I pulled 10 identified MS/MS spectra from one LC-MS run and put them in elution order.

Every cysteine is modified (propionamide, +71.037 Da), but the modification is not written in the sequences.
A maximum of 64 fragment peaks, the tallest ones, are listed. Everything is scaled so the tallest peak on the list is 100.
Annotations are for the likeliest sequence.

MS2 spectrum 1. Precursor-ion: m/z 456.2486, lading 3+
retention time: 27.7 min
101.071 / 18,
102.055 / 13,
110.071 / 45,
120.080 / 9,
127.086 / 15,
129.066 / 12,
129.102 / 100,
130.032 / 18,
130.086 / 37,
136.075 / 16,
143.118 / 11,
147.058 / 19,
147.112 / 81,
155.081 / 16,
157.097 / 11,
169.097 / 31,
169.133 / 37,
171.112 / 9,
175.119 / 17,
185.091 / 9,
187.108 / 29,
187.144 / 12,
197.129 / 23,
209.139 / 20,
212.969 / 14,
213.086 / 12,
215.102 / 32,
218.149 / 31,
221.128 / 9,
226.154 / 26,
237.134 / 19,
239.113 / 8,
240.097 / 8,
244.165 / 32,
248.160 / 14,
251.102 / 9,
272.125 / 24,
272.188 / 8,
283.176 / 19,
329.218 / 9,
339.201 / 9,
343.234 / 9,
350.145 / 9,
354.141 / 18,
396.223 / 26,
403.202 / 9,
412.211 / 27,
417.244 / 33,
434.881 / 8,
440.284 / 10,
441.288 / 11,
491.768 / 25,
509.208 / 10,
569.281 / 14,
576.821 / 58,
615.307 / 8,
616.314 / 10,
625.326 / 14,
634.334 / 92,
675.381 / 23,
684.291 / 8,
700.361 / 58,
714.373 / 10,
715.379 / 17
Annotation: 101.071 is immonium Q, 129.102 is y1-H2O, 130.086 is y1-NH3, 147.112 is y1, 187.108 is a2, 215.102 is b2, 218.149 is y2, 272.125 is b3, 283.176 is int. GPK, 417.244 is y4, 491.768 is y10++, 576.821 is y12++, 625.326 is y13-H2O++, 634.334 is y13++, 700.361 is y7
Peptide matches:
1. VDGLGPKPADAQAK: 0.99

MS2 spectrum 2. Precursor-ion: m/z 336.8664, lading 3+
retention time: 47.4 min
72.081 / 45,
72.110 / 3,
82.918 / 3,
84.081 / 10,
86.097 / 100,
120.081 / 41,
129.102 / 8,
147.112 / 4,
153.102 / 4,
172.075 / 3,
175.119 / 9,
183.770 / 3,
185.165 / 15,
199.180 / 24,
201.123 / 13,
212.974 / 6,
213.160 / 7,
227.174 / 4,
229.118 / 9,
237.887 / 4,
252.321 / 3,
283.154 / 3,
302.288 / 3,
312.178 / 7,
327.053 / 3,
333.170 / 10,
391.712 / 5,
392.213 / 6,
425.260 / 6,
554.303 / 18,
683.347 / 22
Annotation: 72.081 is immonium V, 86.097 is immonium L/I, 175.119 is y1, 185.165 is int. LV-CO, 199.180 is a2, 201.123 is int. VE-CO, 213.160 is int. LV, 227.174 is b2, 229.118 is int. VE, 312.178 is y2, 333.170 is y5-H2O++, 391.712 is y6++, 425.260 is y3, 554.303 is y4, 683.347 is y5
Peptide matches:
1. LLVEEIHR: 0.99

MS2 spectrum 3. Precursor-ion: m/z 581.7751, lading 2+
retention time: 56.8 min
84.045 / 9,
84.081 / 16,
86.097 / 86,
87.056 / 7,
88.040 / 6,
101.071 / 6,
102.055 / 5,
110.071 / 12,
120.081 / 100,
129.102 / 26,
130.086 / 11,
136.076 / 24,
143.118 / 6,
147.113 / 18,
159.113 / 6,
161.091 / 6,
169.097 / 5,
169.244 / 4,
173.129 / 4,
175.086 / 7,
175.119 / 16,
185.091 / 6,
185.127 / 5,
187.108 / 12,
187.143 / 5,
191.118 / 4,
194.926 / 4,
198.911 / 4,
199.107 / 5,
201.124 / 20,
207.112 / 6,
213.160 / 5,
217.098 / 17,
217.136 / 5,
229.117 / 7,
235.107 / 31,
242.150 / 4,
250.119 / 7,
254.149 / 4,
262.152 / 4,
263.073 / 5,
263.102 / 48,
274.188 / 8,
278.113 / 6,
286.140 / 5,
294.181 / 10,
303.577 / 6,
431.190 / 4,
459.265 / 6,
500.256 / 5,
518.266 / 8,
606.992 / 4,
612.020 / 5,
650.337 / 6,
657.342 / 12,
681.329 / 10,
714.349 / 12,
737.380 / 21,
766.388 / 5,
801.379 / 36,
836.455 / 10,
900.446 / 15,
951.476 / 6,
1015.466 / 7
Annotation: 84.081 is immonium K-NH3, 88.040 is immonium D, 120.081 is immonium F, 129.102 is y1-H2O, 130.086 is y1-NH3, 147.113 is y1, 235.107 is a2, 263.102 is b2, 294.181 is y2, 431.190 is b4-H2O, 714.349 is y6, 737.380 is y7-CH4SO, 801.379 is y7, 836.455 is y8-CH4SO, 900.446 is y8, 951.476 is y9-CH4SO, 1015.466 is y9
Peptide matches:
1. FDVSSM(+15.99)SVFK: 0.99

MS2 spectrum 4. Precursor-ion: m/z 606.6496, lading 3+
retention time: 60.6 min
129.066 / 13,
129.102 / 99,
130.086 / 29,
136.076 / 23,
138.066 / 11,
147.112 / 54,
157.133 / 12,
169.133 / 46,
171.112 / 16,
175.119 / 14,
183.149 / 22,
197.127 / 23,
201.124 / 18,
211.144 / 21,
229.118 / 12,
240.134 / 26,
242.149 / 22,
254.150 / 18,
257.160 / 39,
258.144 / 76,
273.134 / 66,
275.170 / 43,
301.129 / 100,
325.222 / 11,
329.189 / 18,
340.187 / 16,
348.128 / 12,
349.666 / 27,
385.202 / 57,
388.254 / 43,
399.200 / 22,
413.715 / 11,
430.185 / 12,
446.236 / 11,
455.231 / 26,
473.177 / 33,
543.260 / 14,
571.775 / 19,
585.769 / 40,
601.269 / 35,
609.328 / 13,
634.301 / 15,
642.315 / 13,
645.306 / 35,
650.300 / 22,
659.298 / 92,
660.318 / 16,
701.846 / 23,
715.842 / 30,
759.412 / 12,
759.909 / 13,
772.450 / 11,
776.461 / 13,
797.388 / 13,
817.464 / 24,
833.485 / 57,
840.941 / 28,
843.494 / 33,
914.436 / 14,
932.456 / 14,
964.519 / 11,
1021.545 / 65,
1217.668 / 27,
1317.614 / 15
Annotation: 129.066 is int. GA, 129.102 is y1-H2O, 130.086 is y1-NH3, 136.076 is immonium Y, 147.112 is y1, 169.133 is int. PV-CO, 197.127 is int. PV, 242.149 is int. IQ, 254.150 is int. PVG, 257.160 is y2-H2O, 258.144 is y2-NH3, 273.134 is a2, 275.170 is y2, 301.129 is b2, 325.222 is int. KPV, 349.666 is b6++, 388.254 is y3, 399.200 is b7++, 473.177 is b4, 585.769 is b12++, 601.269 is b5, 650.300 is b13-H2O++, 659.298 is b13++, 715.842 is b14++, 759.412 is y15++, 759.909 is y15++ M+1, 776.461 is y7, 797.388 is b7, 833.485 is y8, 840.941 is y16++, 964.519 is y9, 1021.545 is y10, 1217.668 is y12, 1317.614 is b13
Peptide matches:
1. HYGDKPVGMGGAFIIQK: 0.99

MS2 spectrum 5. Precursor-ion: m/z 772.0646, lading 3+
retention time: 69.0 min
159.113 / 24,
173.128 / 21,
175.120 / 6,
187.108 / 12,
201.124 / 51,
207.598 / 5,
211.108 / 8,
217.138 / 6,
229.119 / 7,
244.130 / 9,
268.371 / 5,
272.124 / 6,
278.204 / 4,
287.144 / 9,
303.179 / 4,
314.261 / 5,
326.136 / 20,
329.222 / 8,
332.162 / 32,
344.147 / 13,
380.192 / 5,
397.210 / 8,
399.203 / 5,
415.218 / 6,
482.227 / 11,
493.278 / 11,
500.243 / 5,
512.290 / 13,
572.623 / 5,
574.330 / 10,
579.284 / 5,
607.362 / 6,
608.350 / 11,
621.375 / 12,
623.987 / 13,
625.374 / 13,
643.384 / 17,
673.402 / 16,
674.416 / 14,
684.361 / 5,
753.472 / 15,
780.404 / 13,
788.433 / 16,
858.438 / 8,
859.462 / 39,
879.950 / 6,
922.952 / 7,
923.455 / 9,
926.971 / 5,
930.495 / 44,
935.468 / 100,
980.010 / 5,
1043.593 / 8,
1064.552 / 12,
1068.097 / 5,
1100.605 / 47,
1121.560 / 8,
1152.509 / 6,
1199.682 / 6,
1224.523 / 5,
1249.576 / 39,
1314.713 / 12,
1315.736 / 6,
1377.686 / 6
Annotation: 173.128 is a2, 175.120 is y1, 201.124 is b2, 303.179 is y2, 332.162 is b3, 380.192 is int. PGPQ, 493.278 is int. PGPQL, 621.375 is int. PGPQLK, 858.438 is y14++, 926.971 is y16-NH3++, 935.468 is y16++, 1152.509 is y9, 1249.576 is y10, 1377.686 is y11
Peptide matches:
1. TVMIPGPQLKPGEEYEELQR: 0.90
Further peaks fit a co-eluting peptide: EVDVGLAADVGTLQR [z=2] - 229.119 is b2, 344.147 is b3, 574.330 is y5, 673.402 is y6, 684.361 is b7, 788.433 is y7, 859.462 is y8, 1043.593 is y10, 1100.605 is y11, 1199.682 is y12, 1314.713 is y13

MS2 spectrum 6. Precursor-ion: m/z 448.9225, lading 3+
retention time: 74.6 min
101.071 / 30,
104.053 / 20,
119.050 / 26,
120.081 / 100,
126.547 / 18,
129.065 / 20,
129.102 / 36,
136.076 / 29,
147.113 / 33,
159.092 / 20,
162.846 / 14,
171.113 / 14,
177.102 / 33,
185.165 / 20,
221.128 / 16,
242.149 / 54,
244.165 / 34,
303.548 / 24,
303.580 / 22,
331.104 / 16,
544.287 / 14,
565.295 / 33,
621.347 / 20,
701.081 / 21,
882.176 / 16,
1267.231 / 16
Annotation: 101.071 is a2, 120.081 is immonium F, 129.065 is b2, 129.102 is y1-H2O, 147.113 is y1, 242.149 is b3, 244.165 is y2, 565.295 is y5
Peptide matches:
1. GAIQIPTVSFSPK: 0.90

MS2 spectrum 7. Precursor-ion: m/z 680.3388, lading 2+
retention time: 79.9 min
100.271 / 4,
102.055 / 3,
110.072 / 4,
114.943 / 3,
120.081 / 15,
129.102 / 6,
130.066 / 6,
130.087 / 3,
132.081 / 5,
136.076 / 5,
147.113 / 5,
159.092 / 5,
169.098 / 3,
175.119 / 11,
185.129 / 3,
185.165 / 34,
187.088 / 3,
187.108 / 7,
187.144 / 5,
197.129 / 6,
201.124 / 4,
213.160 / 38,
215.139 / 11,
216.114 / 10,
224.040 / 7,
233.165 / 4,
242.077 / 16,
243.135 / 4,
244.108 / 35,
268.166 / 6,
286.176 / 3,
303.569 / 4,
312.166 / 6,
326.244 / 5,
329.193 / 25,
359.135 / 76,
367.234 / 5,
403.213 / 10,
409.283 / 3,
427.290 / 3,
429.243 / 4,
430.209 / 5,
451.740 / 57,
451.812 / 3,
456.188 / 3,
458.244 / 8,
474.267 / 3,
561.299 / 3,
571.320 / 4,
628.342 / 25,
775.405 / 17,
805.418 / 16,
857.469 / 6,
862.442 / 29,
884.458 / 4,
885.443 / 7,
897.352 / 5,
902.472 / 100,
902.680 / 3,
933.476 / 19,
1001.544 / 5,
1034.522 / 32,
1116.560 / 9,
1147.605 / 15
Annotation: 102.055 is immonium E, 120.081 is immonium F, 159.092 is immonium W, 175.119 is y1, 197.129 is int. VP, 215.139 is int. LE-CO, 216.114 is a2, 243.135 is int. LE, 244.108 is b2, 359.135 is b3, 403.213 is y7++, 451.740 is y8++, 474.267 is y4, 561.299 is y5, 805.418 is y7, 884.458 is y8-H2O, 885.443 is y8-NH3, 902.472 is y8, 1001.544 is y9, 1116.560 is y10
Peptide matches:
1. GWDVPPFSGLER: 0.99
Further peaks fit a co-eluting peptide: LVITASFGIEPGR [z=2] - 213.160 is b2, 326.244 is b3, 329.193 is y3, 427.290 is b4, 571.320 is y5, 628.342 is y6, 775.405 is y7, 862.442 is y8, 933.476 is y9, 1034.522 is y10, 1147.605 is y11

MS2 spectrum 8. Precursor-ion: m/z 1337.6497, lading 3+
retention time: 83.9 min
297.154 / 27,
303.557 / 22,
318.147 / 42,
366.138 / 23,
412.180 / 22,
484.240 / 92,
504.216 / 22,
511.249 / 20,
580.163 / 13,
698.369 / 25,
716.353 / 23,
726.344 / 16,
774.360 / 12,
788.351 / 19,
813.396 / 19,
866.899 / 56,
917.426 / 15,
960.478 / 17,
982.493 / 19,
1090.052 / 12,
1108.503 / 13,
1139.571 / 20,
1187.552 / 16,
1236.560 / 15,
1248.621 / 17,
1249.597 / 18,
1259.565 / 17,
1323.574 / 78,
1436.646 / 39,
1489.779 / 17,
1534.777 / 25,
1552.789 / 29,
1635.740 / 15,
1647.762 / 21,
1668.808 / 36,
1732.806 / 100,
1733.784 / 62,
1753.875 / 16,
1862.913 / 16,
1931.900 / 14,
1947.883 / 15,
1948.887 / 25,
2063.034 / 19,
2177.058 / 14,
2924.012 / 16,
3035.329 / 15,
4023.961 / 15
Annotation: 297.154 is int. PAQ, 318.147 is b3, 484.240 is y4, 698.369 is y6, 716.353 is b7, 774.360 is y13-NH3++, 813.396 is y7, 866.899 is y15++, 917.426 is y16++, 960.478 is y8, 1236.560 is y10, 1323.574 is y11, 1436.646 is y12, 1534.777 is b15-H2O, 1552.789 is b15, 1635.740 is y14, 1668.808 is y15-CH4SO, 1732.806 is y15, 1947.883 is y17, 1948.887 is y17 M+1
Peptide matches:
1. VM(+15.99)AVDALVTSHPLTTPADEVNTPAQISEM(+15.99)FDTISYSK: 0.90

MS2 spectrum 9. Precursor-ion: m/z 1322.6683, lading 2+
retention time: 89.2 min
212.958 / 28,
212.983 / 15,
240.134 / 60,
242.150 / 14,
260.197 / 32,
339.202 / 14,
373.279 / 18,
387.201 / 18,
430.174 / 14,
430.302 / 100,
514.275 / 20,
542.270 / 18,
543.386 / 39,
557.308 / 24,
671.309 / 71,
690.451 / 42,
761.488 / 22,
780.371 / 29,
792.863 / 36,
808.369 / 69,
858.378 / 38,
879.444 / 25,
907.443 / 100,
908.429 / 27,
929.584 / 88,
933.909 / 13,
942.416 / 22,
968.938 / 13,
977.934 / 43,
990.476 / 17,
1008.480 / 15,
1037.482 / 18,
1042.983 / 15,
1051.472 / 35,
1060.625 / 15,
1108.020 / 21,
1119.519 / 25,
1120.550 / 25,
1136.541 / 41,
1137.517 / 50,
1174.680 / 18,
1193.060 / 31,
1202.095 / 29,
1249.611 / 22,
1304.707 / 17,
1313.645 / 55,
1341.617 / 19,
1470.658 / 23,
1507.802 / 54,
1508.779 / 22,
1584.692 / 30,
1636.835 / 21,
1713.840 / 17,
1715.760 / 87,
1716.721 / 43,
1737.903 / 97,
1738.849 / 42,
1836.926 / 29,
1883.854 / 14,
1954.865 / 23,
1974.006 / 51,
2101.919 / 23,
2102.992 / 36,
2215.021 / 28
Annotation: 240.134 is int. PAA, 242.150 is b2, 260.197 is y2, 373.279 is y3, 387.201 is b3-H2O, 430.174 is int. YHE, 430.302 is y4, 514.275 is a4, 542.270 is b4, 543.386 is y5, 557.308 is int. PAAFIG, 671.309 is b5, 690.451 is y6, 761.488 is y7, 780.371 is a6, 792.863 is b13++, 808.369 is b6, 858.378 is b14++, 879.444 is a7, 907.443 is b7, 929.584 is y9, 933.909 is b16-NH3++, 942.416 is b16++, 968.938 is b17-H2O++, 977.934 is b17++, 990.476 is b8-H2O, 1008.480 is b8, 1042.983 is b18-NH3++, 1051.472 is b18++, 1060.625 is y10, 1108.020 is b19++, 1119.519 is b9-H2O, 1120.550 is y20++, 1136.541 is b20++, 1137.517 is b9, 1174.680 is y11, 1193.060 is b21++, 1202.095 is y21++, 1249.611 is b22++, 1313.645 is precursor-H2O++, 1341.617 is b11, 1470.658 is b12, 1507.802 is y14, 1584.692 is b13, 1636.835 is y15, 1715.760 is b14, 1737.903 is y16, 1836.926 is y17, 1883.854 is b16, 1954.865 is b17, 1974.006 is y18, 2101.919 is b18, 2215.021 is b19
Peptide matches:
1. IQYHEHVTEGFENMPAAFIGLLK: 0.99

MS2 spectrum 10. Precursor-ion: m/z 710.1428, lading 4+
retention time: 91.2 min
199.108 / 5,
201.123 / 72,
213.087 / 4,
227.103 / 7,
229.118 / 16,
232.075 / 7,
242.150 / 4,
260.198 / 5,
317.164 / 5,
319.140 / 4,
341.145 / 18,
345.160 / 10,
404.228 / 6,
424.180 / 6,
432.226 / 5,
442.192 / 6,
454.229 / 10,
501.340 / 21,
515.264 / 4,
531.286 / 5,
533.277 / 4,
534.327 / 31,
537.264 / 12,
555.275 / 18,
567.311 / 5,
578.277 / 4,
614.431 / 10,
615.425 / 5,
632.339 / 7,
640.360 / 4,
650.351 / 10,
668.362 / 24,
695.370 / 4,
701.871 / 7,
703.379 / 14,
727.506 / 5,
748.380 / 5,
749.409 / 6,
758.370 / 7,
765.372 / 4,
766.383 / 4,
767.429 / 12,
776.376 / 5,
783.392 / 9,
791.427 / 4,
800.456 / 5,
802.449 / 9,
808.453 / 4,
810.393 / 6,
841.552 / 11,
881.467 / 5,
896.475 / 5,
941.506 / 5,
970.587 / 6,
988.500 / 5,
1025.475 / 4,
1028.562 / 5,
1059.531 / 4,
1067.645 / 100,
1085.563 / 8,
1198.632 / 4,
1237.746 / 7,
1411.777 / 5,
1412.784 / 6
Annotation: 199.108 is int. PE-CO, 201.123 is a2, 213.087 is int. PD, 227.103 is int. PE, 229.118 is b2, 232.075 is int. CG, 242.150 is int. IGA, 260.198 is y2, 319.140 is int. GGFG, 341.145 is int. PEN, 345.160 is int. GLC, 442.192 is int. PDGAT, 454.229 is int. IPEN, 501.340 is y5, 534.327 is y10++, 555.275 is int. PDGATI, 567.311 is int. PENLI, 614.431 is y6, 727.506 is y7, 765.372 is b8-H2O, 783.392 is b8, 841.552 is y8, 896.475 is b9, 970.587 is y9, 1067.645 is y10, 1237.746 is y12
Peptide matches:
1. DIPDGATILVGGFGLCGIPENLIGALLK: 0.90

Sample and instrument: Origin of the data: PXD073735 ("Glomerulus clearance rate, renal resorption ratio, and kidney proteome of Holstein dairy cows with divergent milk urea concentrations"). Organism(s): Bos taurus. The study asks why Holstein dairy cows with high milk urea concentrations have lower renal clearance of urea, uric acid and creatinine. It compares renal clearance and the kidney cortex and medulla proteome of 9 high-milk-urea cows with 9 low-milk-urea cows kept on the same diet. Cleaved with trypsin. The spectra were recorded on Q Exactive HF.